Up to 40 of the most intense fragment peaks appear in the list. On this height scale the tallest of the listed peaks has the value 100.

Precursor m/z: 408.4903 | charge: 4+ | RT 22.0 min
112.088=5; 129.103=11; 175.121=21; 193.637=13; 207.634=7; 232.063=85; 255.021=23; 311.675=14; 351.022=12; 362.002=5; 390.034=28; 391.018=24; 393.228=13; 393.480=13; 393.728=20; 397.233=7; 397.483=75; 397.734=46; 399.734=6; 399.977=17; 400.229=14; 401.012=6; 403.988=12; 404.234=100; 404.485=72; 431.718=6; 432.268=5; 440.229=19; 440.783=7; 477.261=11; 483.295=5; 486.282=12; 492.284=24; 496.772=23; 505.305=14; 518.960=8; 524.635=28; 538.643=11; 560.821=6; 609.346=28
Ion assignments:
- 175.121: y1 +R
- 311.675: y4^2+ +QYR
- 440.229: y6^2+ +QE
- 496.772: y7^2+ +I
- 560.821: y8^2+ +K
- 609.346: y9^2+ +P
- 492.284: y11^3+ +RT
- 207.634: b3^2+ +RRT
- 440.783: b7^2+
- 505.305: b8^2+ +E
- 486.282: b11^3+ +QYR
- 477.261: y3-17
- 431.718: y6-17^2+
- 397.233: b3-17
- 432.268: b7-17^2+
- 403.988: precursor-18^4+
- 404.234: precursor-17^4+
- 112.088: imm R-17
- 404.485: precursor-17^4+ M+1
Suggested sequence: RRTPKIQEQYRR (confident, 99%)
PTMs: none
Monoisotopic mass: 1629.9176 Da
Error: +8.9 ppm
Explained intensity: 46%

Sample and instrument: The sample analysed here came from Homo sapiens. enzyme=trypsin. Which fragmentation method? HCD.